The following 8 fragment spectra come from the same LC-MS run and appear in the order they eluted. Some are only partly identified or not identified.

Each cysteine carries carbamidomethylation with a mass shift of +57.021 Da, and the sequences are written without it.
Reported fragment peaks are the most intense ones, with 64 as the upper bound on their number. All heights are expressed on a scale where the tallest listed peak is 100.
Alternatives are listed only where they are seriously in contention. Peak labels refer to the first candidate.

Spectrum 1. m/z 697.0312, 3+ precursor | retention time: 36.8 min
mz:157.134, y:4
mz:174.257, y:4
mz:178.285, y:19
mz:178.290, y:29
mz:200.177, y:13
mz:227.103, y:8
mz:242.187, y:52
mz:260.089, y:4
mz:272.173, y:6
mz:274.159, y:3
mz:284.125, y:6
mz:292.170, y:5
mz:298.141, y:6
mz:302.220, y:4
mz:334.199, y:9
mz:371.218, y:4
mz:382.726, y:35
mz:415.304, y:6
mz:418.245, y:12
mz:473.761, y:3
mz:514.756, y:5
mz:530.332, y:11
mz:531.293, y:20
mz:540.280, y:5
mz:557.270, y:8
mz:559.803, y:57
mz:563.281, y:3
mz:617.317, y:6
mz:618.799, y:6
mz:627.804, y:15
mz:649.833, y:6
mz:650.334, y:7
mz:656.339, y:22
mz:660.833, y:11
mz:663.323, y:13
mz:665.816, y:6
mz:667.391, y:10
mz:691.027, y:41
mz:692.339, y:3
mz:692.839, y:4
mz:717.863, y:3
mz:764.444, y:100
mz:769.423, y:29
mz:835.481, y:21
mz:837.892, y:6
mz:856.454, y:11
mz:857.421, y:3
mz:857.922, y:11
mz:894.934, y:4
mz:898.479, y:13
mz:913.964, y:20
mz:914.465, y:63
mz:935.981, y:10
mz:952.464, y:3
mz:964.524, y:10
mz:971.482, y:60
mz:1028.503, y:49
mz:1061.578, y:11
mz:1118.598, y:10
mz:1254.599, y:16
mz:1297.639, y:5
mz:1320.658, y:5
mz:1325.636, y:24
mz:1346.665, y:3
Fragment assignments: 302.220 (y2) | 415.304 (y3) | 530.332 (y4) | 667.391 (y5) | 334.199 (y5(2+)) | 764.444 (y6) | 382.726 (y6(2+)) | 835.481 (y7) | 418.245 (y7(2+)) | 964.524 (y8) | 1061.578 (y9) | 531.293 (y9(2+)) | 1118.598 (y10) | 559.803 (y10(2+)) | 617.317 (y11(2+)) | 1320.658 (y12) | 660.833 (y12(2+)) | 557.270 (b5) | 656.339 (b6) | 769.423 (b7) | 856.454 (b8) | 971.482 (b9) | 1028.503 (b10) | 514.756 (b10(2+)) | 563.281 (b11(2+)) | 1254.599 (b12) | 627.804 (b12(2+)) | 1325.636 (b13) | 663.323 (b13(2+)) | 837.892 (b16(2+)) | 473.761 (y8-H2O(2+)) | 618.799 (b12-H2O(2+)) | 1297.639 (a13) | 691.027 (parent-H2O(3+)) | 227.103 (int. PE) | 260.089 (int. SDG) | 284.125 (int. GPE) | 298.141 (int. PEA)
Peptide call: VERGDVISDGPEAPHDILR[Methyl], probability 85% / none of these, probability 15%
Precursor error: +5.6 ppm
From protein: DNA-directed RNA polymerase subunit beta' (rpoC, P0A8T8)
Protein positions: 1204-1222

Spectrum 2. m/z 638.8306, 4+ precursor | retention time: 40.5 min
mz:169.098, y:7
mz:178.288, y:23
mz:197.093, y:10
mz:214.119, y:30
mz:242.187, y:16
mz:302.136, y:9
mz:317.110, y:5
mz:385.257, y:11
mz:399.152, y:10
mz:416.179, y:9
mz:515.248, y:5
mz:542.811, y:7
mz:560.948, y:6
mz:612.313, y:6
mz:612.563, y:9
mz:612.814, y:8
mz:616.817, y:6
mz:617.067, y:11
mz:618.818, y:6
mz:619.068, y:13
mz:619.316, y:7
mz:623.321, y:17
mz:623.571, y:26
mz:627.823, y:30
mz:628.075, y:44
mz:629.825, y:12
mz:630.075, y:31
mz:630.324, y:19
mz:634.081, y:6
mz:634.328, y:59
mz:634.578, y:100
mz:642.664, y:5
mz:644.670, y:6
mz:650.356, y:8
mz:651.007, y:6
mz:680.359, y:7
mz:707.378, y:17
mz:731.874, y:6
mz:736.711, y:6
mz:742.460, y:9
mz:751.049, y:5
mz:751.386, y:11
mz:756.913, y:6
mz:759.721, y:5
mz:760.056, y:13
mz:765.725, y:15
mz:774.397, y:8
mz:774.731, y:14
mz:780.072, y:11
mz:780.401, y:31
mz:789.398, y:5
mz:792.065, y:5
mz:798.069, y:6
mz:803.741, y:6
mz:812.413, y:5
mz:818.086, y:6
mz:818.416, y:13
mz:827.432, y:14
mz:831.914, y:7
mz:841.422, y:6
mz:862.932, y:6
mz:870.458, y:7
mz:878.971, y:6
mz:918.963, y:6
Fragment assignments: -
Peptide call: unknown

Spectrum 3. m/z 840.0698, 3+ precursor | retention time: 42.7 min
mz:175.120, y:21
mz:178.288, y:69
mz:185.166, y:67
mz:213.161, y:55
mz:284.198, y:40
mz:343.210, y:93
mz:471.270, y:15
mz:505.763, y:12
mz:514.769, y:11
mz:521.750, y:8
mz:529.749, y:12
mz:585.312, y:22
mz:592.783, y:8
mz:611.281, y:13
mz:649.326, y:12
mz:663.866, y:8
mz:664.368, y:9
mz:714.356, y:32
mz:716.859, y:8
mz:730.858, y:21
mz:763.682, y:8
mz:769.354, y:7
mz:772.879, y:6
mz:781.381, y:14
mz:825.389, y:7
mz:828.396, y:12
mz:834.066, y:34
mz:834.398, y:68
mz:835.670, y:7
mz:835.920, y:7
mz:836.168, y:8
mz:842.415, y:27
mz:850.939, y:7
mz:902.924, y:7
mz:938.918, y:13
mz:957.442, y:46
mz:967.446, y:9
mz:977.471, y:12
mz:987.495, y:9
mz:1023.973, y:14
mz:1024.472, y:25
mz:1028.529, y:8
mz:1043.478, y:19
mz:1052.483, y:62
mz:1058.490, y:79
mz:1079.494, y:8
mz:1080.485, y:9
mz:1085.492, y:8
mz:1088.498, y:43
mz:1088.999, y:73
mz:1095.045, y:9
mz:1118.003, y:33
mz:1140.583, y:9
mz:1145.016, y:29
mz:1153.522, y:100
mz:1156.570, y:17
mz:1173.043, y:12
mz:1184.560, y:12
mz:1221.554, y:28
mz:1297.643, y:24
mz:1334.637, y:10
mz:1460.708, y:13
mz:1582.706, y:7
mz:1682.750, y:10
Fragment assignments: -
Peptide call: unassigned

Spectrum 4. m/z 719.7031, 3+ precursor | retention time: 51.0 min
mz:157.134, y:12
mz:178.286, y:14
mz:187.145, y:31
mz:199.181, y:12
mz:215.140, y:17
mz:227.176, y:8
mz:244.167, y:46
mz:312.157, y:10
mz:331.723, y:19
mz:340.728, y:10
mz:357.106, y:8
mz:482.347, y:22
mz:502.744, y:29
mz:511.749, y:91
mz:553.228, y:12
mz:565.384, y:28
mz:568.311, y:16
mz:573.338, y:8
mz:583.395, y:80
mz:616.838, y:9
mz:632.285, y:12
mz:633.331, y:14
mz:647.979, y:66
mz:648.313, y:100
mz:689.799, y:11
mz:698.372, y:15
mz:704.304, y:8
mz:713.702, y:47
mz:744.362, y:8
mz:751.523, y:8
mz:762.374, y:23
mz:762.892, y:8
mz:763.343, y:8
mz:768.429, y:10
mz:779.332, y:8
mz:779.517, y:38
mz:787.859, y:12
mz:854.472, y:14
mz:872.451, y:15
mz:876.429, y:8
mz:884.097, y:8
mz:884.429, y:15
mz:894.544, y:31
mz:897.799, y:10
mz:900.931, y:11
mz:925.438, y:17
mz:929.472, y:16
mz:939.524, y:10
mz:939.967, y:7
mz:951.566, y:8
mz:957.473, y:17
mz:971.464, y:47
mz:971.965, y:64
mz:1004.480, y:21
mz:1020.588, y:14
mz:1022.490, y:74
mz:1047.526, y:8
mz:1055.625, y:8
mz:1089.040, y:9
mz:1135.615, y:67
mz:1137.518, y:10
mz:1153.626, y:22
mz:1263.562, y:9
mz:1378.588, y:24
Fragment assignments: 244.167 (y2) | 633.331 (y5) | 762.374 (y6) | 925.438 (y7) | 1022.490 (y8) | 511.749 (y8(2+)) | 1137.518 (y9) | 1263.562 (y11) | 632.285 (y11(2+)) | 1378.588 (y12) | 689.799 (y12(2+)) | 787.859 (y14(2+)) | 482.347 (b4) | 583.395 (b5) | 340.728 (b6(2+)) | 779.517 (b7) | 894.544 (b8) | 951.566 (b9) | 1020.588 (b10) | 1135.615 (b11) | 568.311 (b11(2+)) | 616.838 (b12(2+)) | 698.372 (b13(2+)) | 762.892 (b14(2+)) | 900.931 (b16(2+)) | 957.473 (b17(2+)) | 744.362 (y6-H2O) | 1004.480 (y8-H2O) | 502.744 (y8-H2O(2+)) | 565.384 (b5-H2O) | 331.723 (b6-H2O(2+)) | 751.523 (a7) | 713.702 (parent-H2O(3+)) | 187.145 (int. IT-CO) | 215.140 (int. IT) | 312.157 (int. PVD) | 357.106 (int. DGS[Dehydrated]D) | 553.228 (int. PVDGS[Dehydrated]D) | 779.332 (int. PYEEM[Oxidation]I)
Peptide call: RLVITPVDGS[Dehydrated]DPYEEM[Oxidation]IPK, probability 85% / RLVITPVDGSD[Dehydrated]PYEEM[Oxidation]IPK, probability 5%
The fragments leave the site open.
Precursor error: +2.4 ppm
From protein: DNA-directed RNA polymerase subunit beta' (rpoC, P0A8T8)
Protein positions: 1174-1192

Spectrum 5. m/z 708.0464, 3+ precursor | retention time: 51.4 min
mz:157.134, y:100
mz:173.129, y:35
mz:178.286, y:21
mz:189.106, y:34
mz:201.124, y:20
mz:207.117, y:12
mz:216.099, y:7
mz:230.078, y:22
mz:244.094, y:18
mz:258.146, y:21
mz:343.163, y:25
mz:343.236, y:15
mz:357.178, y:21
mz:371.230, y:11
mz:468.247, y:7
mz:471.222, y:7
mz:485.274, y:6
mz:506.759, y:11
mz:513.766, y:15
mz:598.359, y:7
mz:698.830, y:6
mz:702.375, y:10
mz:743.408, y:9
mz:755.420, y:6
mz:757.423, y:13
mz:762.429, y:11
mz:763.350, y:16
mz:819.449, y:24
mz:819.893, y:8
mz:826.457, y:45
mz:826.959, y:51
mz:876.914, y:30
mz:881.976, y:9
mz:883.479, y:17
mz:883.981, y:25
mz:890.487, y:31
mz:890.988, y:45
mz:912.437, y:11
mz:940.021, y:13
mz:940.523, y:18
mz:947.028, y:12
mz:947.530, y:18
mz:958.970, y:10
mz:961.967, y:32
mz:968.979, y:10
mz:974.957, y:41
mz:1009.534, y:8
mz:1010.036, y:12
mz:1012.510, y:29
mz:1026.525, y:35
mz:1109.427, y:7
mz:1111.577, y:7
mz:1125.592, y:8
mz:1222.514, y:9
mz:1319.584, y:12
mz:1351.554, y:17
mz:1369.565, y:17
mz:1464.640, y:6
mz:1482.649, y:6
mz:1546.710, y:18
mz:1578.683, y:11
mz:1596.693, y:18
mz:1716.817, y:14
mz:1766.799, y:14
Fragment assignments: -
Peptide call: no peptide assigned

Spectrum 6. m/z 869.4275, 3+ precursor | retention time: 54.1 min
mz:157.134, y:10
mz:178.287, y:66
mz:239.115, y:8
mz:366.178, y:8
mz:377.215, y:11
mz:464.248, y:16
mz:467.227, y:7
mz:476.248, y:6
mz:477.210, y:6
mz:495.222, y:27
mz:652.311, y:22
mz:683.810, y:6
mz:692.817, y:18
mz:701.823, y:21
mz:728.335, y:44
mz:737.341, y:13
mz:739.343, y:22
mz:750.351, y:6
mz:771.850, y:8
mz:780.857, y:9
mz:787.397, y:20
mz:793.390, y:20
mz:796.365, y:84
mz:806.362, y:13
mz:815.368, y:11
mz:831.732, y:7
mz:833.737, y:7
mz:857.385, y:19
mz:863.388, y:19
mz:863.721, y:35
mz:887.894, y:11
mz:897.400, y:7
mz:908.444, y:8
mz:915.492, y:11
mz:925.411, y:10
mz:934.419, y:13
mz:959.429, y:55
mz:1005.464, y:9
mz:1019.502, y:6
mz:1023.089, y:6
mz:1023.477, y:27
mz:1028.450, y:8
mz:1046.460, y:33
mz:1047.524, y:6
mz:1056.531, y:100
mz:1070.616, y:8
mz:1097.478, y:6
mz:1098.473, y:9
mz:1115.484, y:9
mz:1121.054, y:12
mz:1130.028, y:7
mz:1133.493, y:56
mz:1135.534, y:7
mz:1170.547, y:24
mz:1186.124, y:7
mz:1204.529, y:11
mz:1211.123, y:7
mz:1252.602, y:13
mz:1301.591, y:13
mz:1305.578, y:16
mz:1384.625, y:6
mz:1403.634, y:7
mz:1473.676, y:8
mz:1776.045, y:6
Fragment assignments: 476.248 (y4) | 787.397 (y7) | 915.492 (y8) | 1056.531 (y19(2+)) | 1121.054 (y20(2+)) | 793.390 (y21(3+)) | 831.732 (y22(3+)) | 366.178 (b3) | 495.222 (b4) | 750.351 (b7) | 1135.534 (b10) | 1047.524 (y19-H2O(2+)) | 477.210 (b4-H2O) | 467.227 (a4)
Peptide call: LDHEPSAE[Methyl]EIAEQLDKPVDDVSR, probability 20% / LDHEPSAEE[Methyl]IAEQLDKPVDDVSR, probability 20% / none of these, probability 60%
The fragments leave the site open.

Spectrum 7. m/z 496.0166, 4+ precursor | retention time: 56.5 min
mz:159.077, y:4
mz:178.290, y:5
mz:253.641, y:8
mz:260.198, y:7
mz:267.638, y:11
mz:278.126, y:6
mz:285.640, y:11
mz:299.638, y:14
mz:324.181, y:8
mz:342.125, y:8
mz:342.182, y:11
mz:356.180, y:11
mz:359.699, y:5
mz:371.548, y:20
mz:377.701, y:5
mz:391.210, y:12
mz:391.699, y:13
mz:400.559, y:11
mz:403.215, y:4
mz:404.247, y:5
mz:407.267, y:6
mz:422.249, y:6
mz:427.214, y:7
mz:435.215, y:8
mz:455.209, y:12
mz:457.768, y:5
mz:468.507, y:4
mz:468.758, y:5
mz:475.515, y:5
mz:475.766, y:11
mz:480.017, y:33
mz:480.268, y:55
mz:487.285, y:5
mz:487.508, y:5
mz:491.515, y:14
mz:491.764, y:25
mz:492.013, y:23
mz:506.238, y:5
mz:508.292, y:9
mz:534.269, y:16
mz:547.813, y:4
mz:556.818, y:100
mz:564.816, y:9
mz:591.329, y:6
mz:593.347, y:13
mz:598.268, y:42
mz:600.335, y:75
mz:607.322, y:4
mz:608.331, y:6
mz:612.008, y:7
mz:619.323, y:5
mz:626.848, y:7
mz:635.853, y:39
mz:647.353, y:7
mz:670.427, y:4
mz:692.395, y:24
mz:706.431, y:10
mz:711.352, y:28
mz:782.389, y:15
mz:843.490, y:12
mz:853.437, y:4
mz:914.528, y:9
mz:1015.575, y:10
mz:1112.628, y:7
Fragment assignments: 260.198 (y2) | 407.267 (y3) | 593.347 (y4) | 706.431 (y5) | 843.490 (y6) | 422.249 (y6(2+)) | 914.528 (y7) | 457.768 (y7(2+)) | 1015.575 (y8) | 508.292 (y8(2+)) | 1112.628 (y9) | 556.818 (y9(2+)) | 371.548 (y9(3+)) | 600.335 (y10(2+)) | 400.559 (y10(3+)) | 635.853 (y11(2+)) | 692.395 (y12(2+)) | 612.008 (y16(3+)) | 342.125 (b3) | 455.209 (b4) | 598.268 (b5) | 299.638 (b5(2+)) | 711.352 (b6) | 356.180 (b6(2+)) | 782.389 (b7) | 391.699 (b7(2+)) | 435.215 (b8(2+)) | 534.269 (b10(2+)) | 547.813 (y9-H2O(2+)) | 591.329 (y10-H2O(2+)) | 626.848 (y11-H2O(2+)) | 278.126 (b3-CH4SO) | 391.210 (b4-CH4SO) | 647.353 (b6-CH4SO) | 427.214 (a4) | 480.017 (parent-CH4SO(4+)) | 491.515 (parent-H2O(4+)) | 491.764 (parent-NH3(4+)) | 159.077 (int. AS) | 480.268 (parent-CH4SO(4+)+i) | 492.013 (parent-NH3(4+)+i)
Peptide call: M[Oxidation]GHIE[Methyl]LASPTAHIWFLK, probability 85% / none of these, probability 15%
Precursor error: +4.1 ppm
From protein: DNA-directed RNA polymerase subunit beta' (rpoC, P0A8T8)
Protein positions: 102-118

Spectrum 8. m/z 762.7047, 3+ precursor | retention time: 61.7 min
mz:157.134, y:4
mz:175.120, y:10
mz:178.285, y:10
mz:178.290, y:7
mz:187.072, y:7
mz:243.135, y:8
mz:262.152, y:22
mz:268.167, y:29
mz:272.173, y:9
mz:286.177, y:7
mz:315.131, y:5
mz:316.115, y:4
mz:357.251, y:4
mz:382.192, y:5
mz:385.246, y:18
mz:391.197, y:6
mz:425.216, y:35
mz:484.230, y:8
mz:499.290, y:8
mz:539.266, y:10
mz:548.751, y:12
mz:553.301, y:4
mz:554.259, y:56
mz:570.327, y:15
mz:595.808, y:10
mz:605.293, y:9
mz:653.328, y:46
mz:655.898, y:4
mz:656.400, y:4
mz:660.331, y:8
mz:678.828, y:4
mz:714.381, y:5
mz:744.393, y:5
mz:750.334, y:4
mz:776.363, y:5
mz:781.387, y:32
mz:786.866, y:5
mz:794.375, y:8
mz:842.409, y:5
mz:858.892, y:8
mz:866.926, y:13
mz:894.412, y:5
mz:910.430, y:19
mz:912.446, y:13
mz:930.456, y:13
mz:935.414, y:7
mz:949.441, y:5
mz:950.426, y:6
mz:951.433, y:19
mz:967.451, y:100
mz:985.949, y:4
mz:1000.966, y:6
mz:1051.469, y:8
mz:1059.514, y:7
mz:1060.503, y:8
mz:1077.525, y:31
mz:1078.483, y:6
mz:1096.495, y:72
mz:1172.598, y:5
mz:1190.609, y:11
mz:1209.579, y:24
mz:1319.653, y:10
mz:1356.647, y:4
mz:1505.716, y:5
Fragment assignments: -
Peptide call: none found

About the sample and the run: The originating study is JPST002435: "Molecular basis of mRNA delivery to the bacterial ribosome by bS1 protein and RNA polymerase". The biological source of the sample is Escherichia coli. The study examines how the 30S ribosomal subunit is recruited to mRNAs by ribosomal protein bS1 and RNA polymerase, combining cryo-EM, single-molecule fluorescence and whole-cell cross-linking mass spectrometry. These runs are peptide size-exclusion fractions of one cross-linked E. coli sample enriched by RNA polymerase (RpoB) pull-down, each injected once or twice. Sample conditions: fraction: peptide SEC fraction 8. The sample was digested using trypsin. Setup: Orbitrap Fusion Lumos, HCD.